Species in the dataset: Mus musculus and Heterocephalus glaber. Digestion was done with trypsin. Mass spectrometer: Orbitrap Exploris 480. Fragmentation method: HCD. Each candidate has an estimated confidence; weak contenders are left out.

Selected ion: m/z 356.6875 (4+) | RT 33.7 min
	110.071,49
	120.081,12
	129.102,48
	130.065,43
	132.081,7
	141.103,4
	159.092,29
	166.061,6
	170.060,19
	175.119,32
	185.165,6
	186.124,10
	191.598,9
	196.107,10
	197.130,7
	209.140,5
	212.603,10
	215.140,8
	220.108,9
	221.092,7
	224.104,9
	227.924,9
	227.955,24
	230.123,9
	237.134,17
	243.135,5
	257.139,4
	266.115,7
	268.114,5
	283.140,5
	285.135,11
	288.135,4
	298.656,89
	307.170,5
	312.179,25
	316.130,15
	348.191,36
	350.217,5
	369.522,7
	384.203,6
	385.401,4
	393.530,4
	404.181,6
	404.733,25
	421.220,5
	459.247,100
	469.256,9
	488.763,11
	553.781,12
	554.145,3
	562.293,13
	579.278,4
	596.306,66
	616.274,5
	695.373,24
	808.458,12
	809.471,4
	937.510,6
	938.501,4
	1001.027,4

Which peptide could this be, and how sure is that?
DGKWQ(+0.98)IVHFHR
Probability: 0.99

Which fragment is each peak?
m/z 175.119: y1
m/z 312.179: y2
m/z 459.247: y3
m/z 596.306: y4
m/z 298.656: y4++
m/z 695.373: y5
m/z 348.191: y5++
m/z 808.458: y6
m/z 404.733: y6++
m/z 937.510: y7
m/z 469.256: y7++
m/z 562.293: y8++
m/z 616.274: b5
m/z 579.278: y4-NH3
m/z 553.781: y8-NH3++
m/z 283.140: b3-H2O
m/z 186.124: int(GK)
m/z 209.140: int(VH-CO)
m/z 215.140: int(Q(+0.98)I-CO)
m/z 237.134: int(VH)
m/z 243.135: int(Q(+0.98)I)
m/z 257.139: int(HF-CO)
m/z 285.135: int(HF)
m/z 288.135: int(WQ(+0.98)-CO)
m/z 316.130: int(WQ(+0.98))
m/z 350.217: int(IVH)
m/z 384.203: int(VHF)
m/z 110.071: imm(H)
m/z 120.081: imm(F)
m/z 159.092: imm(W)

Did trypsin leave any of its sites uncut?
No cut occurred after K3, so the count is 1.